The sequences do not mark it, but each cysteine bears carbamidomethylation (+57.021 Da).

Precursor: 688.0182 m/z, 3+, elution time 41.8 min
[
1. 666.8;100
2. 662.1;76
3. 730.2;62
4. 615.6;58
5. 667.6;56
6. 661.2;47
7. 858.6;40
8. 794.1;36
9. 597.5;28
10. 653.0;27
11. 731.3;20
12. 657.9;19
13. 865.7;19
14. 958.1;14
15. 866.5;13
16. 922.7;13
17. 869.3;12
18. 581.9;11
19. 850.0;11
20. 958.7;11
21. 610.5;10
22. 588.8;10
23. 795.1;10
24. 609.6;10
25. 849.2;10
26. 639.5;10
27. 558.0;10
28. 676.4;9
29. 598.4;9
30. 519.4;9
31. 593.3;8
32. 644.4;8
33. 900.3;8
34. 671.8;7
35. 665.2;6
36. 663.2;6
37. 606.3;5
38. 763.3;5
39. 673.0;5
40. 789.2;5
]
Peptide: FAKEFMDRHGIPTAQWK [secure, 99%]
Mods: none | Monoisotopic mass: 2061.0255 Da | Precursor error: +3.5 ppm | Matched intensity: 56% | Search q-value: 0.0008 | Organism: Homo sapiens | Measured neutral mass: 2061.033 Da
Peak identities:
* 519.4 = y9++
* 581.9 = b9++
* 597.5 = y10++
* 606.3 = b5-NH3
* 610.5 = b10++
* 615.6 = y15+++
* 657.9 = b11-H2O++
* 666.8 = b11++
* 730.2 = y6
* 731.3 = y6 M+1
* 794.1 = y13++
* 858.6 = y14++
* 865.7 = b15++
* 869.3 = b7
* 900.3 = y8
* 922.7 = y15++
* 958.1 = y16++

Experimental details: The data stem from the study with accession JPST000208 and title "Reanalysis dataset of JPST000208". The origin of the sample is Homo sapiens. Conditions of this sample: material: cultured cells; health: colorectal cancer; mixed cell lines: SW480 (non-metastatic) and SW620 (metastatic). Proteolysis was carried out with trypsin. The instrument used was LTQ Orbitrap Velos. Fragment m/z values are accurate only to about 0.5.